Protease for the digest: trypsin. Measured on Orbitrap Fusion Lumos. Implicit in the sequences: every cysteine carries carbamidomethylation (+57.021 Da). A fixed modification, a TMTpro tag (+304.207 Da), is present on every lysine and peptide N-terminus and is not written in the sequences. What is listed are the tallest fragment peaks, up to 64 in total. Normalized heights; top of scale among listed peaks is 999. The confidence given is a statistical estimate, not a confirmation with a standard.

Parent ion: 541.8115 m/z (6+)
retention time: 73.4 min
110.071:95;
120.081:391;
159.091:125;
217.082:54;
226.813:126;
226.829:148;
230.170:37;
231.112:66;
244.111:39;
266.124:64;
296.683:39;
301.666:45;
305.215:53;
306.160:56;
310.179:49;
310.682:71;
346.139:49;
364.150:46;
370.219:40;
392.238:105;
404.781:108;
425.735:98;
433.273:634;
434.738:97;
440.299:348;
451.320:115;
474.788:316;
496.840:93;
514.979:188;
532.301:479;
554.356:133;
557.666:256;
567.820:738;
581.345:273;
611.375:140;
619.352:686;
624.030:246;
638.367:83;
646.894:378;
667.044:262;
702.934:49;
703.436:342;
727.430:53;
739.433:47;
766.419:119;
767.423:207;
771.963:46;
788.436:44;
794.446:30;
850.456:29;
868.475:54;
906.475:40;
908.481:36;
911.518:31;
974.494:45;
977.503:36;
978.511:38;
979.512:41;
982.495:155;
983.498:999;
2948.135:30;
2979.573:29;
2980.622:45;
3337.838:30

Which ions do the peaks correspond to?
451.32 y1 +K; 474.79 y5^2; 532.30 y6^2 +N[Deamidated]; 567.82 y7^2 +A; 788.44 y11^2; 404.78 b2^2 +KA; 440.30 b3^2 +A; 496.84 b4^2 +I; 554.36 b5^2 +D; 611.38 b6^2 +N; 646.89 b7^2 +A; 703.44 b8^2 +I; 771.96 b9^2 +H; 514.98 b9^3; 557.67 b10^3 +Q; 581.35 b11^3 +A; 624.03 b12^3 +Q; 667.04 b13^3 +E; 266.12 int(HQ); 110.07 imm(H); 120.08 imm(F); 305.22 tag ion

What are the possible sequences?
KAAIDNAIHQAQELAN[Deamidated]GFHRK (confidence 0.95)

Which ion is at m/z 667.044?
Peak at m/z 667.044, assigned b13^3: the first 13 residues (KAAIDNAIHQAQE), charge 3+.

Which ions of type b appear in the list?
b2, b3, b4, b5, b6, b7, b8, b9, b10, b11, b12 and b13.

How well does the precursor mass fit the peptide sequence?
The calculated m/z is 541.8115, so the error is +0.1 ppm.